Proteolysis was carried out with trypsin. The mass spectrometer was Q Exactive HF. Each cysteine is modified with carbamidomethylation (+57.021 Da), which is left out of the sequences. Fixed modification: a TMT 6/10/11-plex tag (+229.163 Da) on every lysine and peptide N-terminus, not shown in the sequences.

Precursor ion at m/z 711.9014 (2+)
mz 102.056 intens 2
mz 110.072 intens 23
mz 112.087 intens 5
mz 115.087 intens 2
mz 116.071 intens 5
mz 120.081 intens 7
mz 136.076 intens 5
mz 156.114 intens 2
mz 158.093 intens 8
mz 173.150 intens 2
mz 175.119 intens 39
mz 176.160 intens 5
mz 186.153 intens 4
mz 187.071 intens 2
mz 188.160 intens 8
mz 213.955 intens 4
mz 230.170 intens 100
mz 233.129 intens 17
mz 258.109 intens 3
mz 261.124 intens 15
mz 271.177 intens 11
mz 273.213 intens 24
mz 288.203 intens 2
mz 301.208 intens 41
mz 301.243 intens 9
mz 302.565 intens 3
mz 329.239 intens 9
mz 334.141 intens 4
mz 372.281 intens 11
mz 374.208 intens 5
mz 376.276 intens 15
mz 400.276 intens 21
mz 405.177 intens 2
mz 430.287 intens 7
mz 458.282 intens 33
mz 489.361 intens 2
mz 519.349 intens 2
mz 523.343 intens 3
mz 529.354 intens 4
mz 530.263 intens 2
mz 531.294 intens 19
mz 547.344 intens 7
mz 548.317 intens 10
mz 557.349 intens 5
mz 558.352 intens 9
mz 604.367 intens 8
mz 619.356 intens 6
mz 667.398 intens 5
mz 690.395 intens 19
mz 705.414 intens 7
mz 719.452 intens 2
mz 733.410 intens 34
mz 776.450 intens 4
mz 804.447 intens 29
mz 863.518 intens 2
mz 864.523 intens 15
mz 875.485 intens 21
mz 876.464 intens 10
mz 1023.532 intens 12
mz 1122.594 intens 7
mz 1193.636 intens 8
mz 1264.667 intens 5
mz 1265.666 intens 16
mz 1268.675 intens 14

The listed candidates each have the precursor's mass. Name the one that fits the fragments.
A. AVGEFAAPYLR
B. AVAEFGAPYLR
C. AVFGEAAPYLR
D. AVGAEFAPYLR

C (AVFGEAAPYLR). Matched b and y ions by option: 12 for A, 10 for B, 15 for C and 10 for D.

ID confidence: firm, 99%
Peak labels: 175.119 = y1 +R, 288.203 = y2 +L, 548.317 = y4 +PY, 619.356 = y5 +A, 690.395 = y6 +A, 876.464 = y8 +GE, 1023.532 = y9 +F, 1122.594 = y10 +V, 301.208 = b1 +A, 400.276 = b2 +V, 547.344 = b3 +F, 604.367 = b4 +G, 733.410 = b5 +E, 804.447 = b6 +A, 875.485 = b7 +A, 158.093 = y1-NH3, 271.177 = y2-NH3, 531.294 = y4-NH3, 273.213 = a1, 372.281 = a2, 519.349 = a3, 705.414 = a5, 776.450 = a6, 187.071 = internal GE, 233.129 = internal PY-CO, 258.109 = internal GEA, 261.124 = internal PY, 334.141 = internal FGE, 374.208 = internal PYL, 405.177 = internal FGEA, 102.056 = imm E, 112.087 = imm R-NH3, 120.081 = imm F, 136.076 = imm Y, 230.170 = intact tag